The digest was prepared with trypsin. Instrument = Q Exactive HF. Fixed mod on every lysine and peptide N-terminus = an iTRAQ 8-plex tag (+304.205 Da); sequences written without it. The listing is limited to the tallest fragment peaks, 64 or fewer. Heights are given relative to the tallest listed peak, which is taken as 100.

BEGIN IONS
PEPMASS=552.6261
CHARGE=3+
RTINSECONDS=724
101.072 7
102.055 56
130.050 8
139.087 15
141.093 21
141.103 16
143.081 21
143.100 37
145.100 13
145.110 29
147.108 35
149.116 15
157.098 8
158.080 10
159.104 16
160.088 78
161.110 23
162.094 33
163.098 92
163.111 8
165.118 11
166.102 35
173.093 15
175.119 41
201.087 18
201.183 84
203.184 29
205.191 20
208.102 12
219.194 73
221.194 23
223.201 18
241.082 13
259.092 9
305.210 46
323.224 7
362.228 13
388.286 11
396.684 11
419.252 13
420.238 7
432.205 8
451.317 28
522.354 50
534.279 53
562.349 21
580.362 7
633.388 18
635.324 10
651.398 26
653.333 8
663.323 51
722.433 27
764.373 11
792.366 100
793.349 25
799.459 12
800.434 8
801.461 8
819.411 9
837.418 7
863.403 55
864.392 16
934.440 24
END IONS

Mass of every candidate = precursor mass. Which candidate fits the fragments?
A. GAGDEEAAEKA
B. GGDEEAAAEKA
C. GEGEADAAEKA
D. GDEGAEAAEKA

B

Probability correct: 99%
Fragment matches: {"792.366": "b5+", "102.055": "E immonium", "863.403": "b6+", "534.279": "b3+", "663.323": "b4+", "522.354": "y2+", "305.210": "whole tag", "722.433": "y4+", "651.398": "y3+", "934.440": "b7+", "633.388": "y3-H2O+", "419.252": "b2+", "764.373": "a5+"}